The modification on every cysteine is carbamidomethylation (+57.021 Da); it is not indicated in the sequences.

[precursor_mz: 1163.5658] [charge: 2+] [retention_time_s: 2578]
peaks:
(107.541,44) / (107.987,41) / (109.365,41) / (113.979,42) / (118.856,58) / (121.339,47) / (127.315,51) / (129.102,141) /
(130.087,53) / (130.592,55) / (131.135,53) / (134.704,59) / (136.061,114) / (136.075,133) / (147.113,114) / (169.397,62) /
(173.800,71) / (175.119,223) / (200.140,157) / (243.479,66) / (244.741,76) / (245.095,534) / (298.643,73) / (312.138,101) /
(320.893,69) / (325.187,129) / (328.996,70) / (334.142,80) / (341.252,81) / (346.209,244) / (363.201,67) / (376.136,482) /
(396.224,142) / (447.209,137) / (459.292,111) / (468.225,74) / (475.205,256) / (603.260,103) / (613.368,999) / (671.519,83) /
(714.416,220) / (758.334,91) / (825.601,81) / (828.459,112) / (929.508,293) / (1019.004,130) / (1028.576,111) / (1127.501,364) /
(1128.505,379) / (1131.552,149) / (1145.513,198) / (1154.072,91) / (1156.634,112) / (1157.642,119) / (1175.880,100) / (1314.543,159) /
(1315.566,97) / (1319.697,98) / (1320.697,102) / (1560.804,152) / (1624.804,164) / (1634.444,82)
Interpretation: NLPMM[Oxidation]VGTM[Oxidation]YGAVTNTPGLGAAK
Estimated confidence: 0.60
Other contenders: NLPM[Oxidation]MVGTM[Oxidation]YGAVTNTPGLGAAK 0.40
Peak assignments (best match): {"129.102": "y1-18", "130.087": "y1-17", "136.075": "immonium Y", "147.113": "y1", "200.140": "a2", "325.187": "b3", "346.209": "y4", "376.136": "internal PMM[Oxidation]", "396.224": "internal PGLGA", "459.292": "y5", "475.205": "internal PMM[Oxidation]V", "603.260": "b5", "613.368": "y7", "714.416": "y8", "828.459": "y9", "929.508": "y10", "1028.576": "y11", "1156.634": "y13", "1157.642": "y13 13C", "1319.697": "y14", "1320.697": "y14 13C", "1560.804": "y17-64", "1624.804": "y17"}

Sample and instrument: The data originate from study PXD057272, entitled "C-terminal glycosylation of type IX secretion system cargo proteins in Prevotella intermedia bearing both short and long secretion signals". Sample from Prevotella intermedia ATCC 25611 = DSM 20706. Experimental condition: strain: ATCC 25611; medium: brain-heart infusion and tryptic soy broth with hemin, vitamin K and cysteine; time: 24 h growth. The proteins had been digested by trypsin. Which instrument? Orbitrap Fusion Lumos.